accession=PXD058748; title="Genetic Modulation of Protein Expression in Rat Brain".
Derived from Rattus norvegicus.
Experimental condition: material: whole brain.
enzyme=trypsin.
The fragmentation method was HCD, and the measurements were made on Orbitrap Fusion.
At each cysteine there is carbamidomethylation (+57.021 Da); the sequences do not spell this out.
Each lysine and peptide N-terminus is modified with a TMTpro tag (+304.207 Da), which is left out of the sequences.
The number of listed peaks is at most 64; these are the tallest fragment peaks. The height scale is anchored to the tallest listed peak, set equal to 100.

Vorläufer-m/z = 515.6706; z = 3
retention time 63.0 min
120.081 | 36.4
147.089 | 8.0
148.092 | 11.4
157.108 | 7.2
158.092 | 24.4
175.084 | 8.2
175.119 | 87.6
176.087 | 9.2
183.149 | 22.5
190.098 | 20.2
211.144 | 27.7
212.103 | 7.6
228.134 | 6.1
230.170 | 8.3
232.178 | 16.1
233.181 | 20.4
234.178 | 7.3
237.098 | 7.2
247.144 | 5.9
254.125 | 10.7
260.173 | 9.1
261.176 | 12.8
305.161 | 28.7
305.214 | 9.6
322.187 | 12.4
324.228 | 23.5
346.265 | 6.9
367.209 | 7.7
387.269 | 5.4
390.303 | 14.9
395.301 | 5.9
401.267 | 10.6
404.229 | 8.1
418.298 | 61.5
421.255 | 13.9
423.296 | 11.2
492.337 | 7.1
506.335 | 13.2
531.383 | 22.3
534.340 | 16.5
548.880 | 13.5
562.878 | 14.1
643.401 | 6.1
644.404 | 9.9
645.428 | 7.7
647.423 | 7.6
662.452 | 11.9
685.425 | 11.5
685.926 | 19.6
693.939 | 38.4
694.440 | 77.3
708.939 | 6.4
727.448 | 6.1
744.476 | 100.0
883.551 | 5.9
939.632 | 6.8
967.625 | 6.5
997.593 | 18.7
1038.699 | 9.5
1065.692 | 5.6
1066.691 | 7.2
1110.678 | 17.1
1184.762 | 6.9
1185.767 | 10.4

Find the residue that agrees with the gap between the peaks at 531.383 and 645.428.
The observed gap, 114.045, agrees with the residue mass of asparagine (N), 114.043.

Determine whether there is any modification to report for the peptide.
No modification to report.

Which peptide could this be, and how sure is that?
1. LINRPIIVFR (99%)

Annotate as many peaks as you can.
imm. F = 120.08, y1-H2O = 157.11, y1-NH3 = 158.09, y1 = 175.12, internal-PI-CO = 183.15, internal-PI = 211.14, internal-IN = 228.13, internal-VF = 247.14, y2-NH3 = 305.16, tag ion = 305.21, y2 = 322.19, internal-PII = 324.23, a1 = 390.30, b4^2 = 401.27, y3-NH3 = 404.23, b1 = 418.30, y3 = 421.26, internal-PIIV = 423.30, b6^2 = 506.34, b2 = 531.38, y4 = 534.34, b7^2 = 562.88, b3 = 645.43, y5 = 647.42, y6-NH3 = 727.45, y6 = 744.48, y7-NH3 = 883.55, y8-NH3 = 997.59, y9-NH3 = 1110.68